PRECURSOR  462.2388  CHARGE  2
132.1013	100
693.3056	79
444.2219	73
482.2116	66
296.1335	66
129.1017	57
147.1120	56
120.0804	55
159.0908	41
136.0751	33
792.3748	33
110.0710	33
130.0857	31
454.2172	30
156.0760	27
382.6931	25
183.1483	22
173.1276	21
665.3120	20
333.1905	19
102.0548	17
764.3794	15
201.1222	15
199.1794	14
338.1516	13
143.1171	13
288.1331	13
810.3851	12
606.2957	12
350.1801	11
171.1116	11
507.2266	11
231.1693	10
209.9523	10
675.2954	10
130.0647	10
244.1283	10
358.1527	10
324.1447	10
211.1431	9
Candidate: TGHWPGGVL
How sure: 98%
PTMs: none; Elemental formula: C43H62N12O11; Precursor error: -3.3 ppm; Share of listed intensity explained: 47%; Bonds covered: 4 of 8; Protein match: Metalloendopeptidase (LOC116298933, A0A6P8I607); Residues: 62-70; Neutral mass: 922.463 Da; Specificity: one end was not made by the enzyme
Fragment annotation: 110.0710 -> imm H, 132.1013 -> y1, 159.0908 -> imm W, 231.1693 -> y2, 296.1335 -> b3, 324.1447 -> int HW, 338.1516 -> b7-H2O++, 454.2172 -> a4, 482.2116 -> b4, 665.3120 -> a7, 675.2954 -> b7-H2O, 693.3056 -> b7, 764.3794 -> a8, 792.3748 -> b8

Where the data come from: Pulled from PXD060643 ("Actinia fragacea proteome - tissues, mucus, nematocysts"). The sample analysed here came from Actinia fragacea. Recorded for this sample: extract: SDT buffer protein extract, trypsin digest. The proteins underwent trypsin digestion. Instrument used: Q Exactive HF. Fragmentation used: HCD.